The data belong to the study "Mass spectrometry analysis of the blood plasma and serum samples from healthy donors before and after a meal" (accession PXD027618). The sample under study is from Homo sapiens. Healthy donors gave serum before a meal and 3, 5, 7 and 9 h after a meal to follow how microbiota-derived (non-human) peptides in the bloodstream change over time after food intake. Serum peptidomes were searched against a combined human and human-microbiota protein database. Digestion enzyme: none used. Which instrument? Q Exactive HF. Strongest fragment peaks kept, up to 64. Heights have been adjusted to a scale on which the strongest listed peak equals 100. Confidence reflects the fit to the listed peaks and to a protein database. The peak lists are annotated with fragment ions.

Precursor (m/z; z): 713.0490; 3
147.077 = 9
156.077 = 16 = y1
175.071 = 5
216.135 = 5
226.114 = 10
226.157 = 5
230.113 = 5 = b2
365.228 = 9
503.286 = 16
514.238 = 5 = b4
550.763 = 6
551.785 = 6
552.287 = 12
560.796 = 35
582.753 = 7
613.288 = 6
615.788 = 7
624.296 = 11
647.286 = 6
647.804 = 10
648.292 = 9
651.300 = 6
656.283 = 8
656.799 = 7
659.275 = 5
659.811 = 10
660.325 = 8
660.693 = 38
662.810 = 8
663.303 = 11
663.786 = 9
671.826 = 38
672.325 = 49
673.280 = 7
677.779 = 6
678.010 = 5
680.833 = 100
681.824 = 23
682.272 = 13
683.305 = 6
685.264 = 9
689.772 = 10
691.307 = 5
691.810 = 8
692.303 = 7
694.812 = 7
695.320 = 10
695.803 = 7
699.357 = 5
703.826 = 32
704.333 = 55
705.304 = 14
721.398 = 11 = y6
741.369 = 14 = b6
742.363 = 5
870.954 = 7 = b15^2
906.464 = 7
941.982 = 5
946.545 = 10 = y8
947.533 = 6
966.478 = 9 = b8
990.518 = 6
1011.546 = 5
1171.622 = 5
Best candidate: TQFHVQPQPQPKPQVQLH
Probability: 90%
Molecular formula: C97H149N29O26
Intensity explained: 9%
Source protein: Zyxin (ZYX, Q15942)
Position in protein: 220-237
Measured neutral mass: 2136.125 Da
Order not fixed by the main ion series: T1-Q2, F3-H4, V5-Q6, P7-Q8, P9-Q10, P11-K12, P13-V15, Q16-L17